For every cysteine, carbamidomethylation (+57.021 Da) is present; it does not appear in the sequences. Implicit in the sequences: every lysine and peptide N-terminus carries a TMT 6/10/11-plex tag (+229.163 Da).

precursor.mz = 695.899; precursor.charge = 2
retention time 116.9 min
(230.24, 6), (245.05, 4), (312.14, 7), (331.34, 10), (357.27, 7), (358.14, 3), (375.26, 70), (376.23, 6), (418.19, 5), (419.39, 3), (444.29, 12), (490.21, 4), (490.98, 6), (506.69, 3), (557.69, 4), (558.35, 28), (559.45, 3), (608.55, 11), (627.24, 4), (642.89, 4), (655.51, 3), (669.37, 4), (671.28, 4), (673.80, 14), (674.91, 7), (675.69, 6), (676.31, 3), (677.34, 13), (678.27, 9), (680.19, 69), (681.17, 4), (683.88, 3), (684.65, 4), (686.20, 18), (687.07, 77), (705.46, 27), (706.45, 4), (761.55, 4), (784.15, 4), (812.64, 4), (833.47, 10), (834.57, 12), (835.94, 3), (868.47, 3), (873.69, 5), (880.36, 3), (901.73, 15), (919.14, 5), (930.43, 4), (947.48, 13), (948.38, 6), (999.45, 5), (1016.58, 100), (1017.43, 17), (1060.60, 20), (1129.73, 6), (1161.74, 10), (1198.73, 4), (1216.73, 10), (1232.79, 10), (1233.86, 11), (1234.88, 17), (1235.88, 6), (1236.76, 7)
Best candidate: TLNFPVDLSR [0.99]
Modified residues: only the fixed ones
Calculated monoisotopic mass: 1389.7819 Da
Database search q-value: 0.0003
Source protein: protein-tyrosine-phosphatase (PAPYR_8342, A0ABQ8UDJ4)
Location: 872-881
Protein's organism: Paratrimastix pyriformis
Order not fixed by the main ion series: P5-V6
Assignments:
1016.58	b7
687.07	precursor-H2O 2+
375.26	y3
558.35	b3
705.46	b4
1060.60	y9
1017.43	b7 isotope
947.48	y8
677.34	a4
444.29	b2
833.47	y7
331.34	b1
1216.73	b9
357.27	y3-H2O
1129.73	b8
948.38	y8 isotope
376.23	y3 isotope
669.37	y6-NH3
930.43	y8-NH3
490.21	y4
1198.73	b9-H2O
706.45	b4 isotope
245.05	y2-NH3
559.45	b3 isotope

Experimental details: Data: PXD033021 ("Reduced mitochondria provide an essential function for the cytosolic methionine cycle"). Sample species: Paratrimastix pyriformis. Recorded for this sample: material: cells; tmt channels: differential centrifugation subcellular fractions (LOPIT). The digesting enzyme was trypsin. Instrument = Orbitrap Fusion; fragmentation = CID. The fragment scans are low resolution (about ±0.5 m/z).